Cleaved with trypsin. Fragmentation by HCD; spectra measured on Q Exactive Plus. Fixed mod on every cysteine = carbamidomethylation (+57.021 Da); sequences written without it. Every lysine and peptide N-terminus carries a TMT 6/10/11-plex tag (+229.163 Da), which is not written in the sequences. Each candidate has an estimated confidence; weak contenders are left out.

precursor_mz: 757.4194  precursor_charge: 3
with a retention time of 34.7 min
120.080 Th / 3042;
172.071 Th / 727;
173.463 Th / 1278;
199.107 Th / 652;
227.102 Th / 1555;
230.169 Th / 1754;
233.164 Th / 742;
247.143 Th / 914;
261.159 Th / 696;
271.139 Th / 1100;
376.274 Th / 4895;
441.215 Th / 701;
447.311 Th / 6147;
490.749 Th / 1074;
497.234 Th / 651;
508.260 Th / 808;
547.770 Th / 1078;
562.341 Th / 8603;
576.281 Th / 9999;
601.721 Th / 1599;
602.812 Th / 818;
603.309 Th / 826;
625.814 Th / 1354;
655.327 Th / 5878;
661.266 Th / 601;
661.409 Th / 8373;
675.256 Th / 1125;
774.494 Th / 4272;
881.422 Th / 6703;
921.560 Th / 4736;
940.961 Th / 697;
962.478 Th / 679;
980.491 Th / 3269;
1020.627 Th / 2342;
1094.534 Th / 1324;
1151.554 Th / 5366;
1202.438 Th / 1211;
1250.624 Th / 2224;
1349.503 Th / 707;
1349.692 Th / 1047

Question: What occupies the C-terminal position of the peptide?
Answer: Lysine, symbol K.

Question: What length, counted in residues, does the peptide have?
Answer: It contains 16 residues.

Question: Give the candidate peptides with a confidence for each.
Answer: DYFPEVNGVVFLVDAK
Confidence: 0.99

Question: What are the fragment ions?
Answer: 120.080 is Imm-F, 172.071 is internal NG, 199.107 is internal PE-CO, 227.102 is internal PE, 230.169 is whole tag, 233.164 is internal FL-CO, 247.143 is internal VF, 261.159 is internal FL, 271.139 is internal VNG, 376.274 is y1, 447.311 is y2, 497.234 is internal PEVNG, 508.260 is b2, 562.341 is y3, 655.327 is b3, 661.409 is y4, 774.494 is y5, 881.422 is b5, 921.560 is y6, 962.478 is b6-H2O, 980.491 is b6, 1020.627 is y7, 1094.534 is b7, 1151.554 is b8, 1250.624 is b9, 1349.692 is b10

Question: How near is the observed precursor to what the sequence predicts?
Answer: Computed m/z 757.4206, giving -1.6 ppm error.

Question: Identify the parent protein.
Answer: Small COPII coat GTPase SAR1 (CTHT_0024190, G0S5B2, Chaetomium thermophilum), residues 83 to 98.

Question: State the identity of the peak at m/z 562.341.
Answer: The peak at m/z 562.341 is y3: the last 3 residues (DAK), charge 1+.